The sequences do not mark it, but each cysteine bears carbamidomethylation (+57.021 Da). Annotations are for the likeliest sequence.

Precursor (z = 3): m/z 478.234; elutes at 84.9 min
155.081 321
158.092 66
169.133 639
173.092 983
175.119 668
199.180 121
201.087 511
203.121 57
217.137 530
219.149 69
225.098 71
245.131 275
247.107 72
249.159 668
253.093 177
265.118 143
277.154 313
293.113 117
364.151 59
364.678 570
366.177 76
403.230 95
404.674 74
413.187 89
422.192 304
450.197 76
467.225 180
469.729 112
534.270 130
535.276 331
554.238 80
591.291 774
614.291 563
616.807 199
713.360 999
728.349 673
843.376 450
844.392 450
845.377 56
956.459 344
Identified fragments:
175.119  y1
403.230  y3
534.270  y4
591.291  y5
728.349  y6
364.678  y6^2
843.376  y7
422.192  y7^2
956.459  y8
535.276  y9^2
616.807  y10^2
201.087  b2
364.151  b3
158.092  y1-NH3
413.187  y7-H2O^2
469.729  y8-H2O^2
173.092  a2
217.137  internal-ML-CO
225.098  internal-DH-CO
245.131  internal-ML
249.159  internal-YL-CO
253.093  internal-DH
265.118  internal-EY-CO
277.154  internal-YL
293.113  internal-EY
366.177  internal-LDH
Top candidate: AEYLLDHGMLDR 0.99
Mods: none
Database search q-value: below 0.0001
Source protein: Acetyl-coenzyme A carboxylase carboxyl transferase subunit beta (accD, Q5LLV4)
Position in protein: 250-261
Protein's organism: Ruegeria pomeroyi
Stretches of unproven order: A1-E2, L10-D11

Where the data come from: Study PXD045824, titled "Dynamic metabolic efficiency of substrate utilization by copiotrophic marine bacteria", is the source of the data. Species in the dataset: Alteromonas macleodii and Ruegeria pomeroyi DSS-3. Sample details: strain: DSS-3; material: cells; medium: acetate. Proteolytic enzyme: trypsin. Instrument: Orbitrap Fusion.